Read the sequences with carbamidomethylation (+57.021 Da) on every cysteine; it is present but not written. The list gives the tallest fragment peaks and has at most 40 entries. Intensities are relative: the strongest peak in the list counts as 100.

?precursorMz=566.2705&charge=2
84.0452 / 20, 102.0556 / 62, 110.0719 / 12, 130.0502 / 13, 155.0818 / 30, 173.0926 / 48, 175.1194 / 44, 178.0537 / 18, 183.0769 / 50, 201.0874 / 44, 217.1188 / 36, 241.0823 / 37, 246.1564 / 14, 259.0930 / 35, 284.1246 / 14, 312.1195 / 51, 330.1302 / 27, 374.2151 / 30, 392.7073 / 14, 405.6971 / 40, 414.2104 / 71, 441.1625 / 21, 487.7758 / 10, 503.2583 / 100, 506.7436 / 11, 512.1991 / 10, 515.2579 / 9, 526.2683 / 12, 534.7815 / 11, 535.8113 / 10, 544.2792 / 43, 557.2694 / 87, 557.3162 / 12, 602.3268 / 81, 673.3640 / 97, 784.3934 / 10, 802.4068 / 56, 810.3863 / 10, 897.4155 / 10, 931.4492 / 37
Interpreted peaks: y4 at 503.2583; y6 at 673.3640; y5 at 602.3268; a1 at 102.0556; y7 at 802.4068; b3-H2O at 312.1195; b2-H2O at 183.0769; a2 at 173.0926; y1 at 175.1194; b2 at 201.0874; int(EE-H2O) at 241.0823; y8 at 931.4492; int(EE) at 259.0930; y3 at 374.2151; b3 at 330.1302; b4-H2O at 441.1625; immonium E-H2O at 84.0452; y2 at 246.1564; b5-H2O at 512.1991; y7-H2O at 784.3934
Proposed sequence: EAEEAVEQAR
Match confidence: near certain
Competing matches: none in contention
Elemental formula: C45H74N14O20
Error: +5.4 ppm
Species: Candidatus Nitrospira
Measured neutral mass: 1130.526 Da
Specificity: one end was not made by the enzyme

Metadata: organism=Candidatus Nitrospira inopinata. Enzyme: trypsin. Acquisition details: instrument Q Exactive HF, fragmentation HCD.